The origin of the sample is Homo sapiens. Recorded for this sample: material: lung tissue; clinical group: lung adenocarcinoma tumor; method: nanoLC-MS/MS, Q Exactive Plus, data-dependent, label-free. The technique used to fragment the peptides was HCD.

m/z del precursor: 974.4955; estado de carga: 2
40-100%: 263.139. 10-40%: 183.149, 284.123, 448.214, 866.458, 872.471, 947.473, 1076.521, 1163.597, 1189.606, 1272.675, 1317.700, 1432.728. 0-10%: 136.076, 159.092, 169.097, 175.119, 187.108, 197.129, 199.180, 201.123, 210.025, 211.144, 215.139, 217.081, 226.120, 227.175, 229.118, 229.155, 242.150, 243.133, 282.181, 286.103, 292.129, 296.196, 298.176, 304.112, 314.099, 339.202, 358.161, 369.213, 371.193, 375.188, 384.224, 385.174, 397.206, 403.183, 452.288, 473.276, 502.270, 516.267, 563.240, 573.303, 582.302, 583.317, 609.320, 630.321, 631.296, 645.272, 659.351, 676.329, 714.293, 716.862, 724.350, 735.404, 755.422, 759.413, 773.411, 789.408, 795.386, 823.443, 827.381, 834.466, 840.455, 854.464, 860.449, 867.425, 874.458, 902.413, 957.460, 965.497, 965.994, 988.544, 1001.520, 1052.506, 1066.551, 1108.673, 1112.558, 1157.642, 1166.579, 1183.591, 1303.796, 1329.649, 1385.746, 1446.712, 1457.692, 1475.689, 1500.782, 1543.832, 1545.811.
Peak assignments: 175.119: y1, 448.214: y4, 563.240: y5, 676.329: y6, 789.408: y7, 860.449: y8, 947.473: y9, 1076.521: y10, 1189.606: y11, 1317.700: y12, 659.351: y12²⁺, 1432.728: y13, 716.862: y13²⁺, 1545.811: y14, 773.411: y14²⁺, 866.458: y16²⁺, 217.081: b2, 304.112: b3, 403.183: b4, 516.267: b5, 631.296: b6, 872.471: b8, 1001.520: b9, 1272.675: b12, 1385.746: b13, 1500.782: b14, 286.103: b3-H2O, 385.174: b4-H2O, 854.464: b8-H2O, 375.188: a4, 965.497: parent-H2O²⁺, 965.994: parent-NH3²⁺, 169.097: int SV-H2O, 187.108: int SV, 199.180: int LL-CO, 201.123: int LD-CO, 215.139: int IE-CO, 227.175: int LL, 229.118: int LD, 243.133: int IE
Rank 1: TDSVLDKIESALLDGSER (firm)
Modifications: none; Matched intensity: 49%; From protein: Nidogen-2 (NID2, Q14112); Location: 1203-1220; Species: Homo sapiens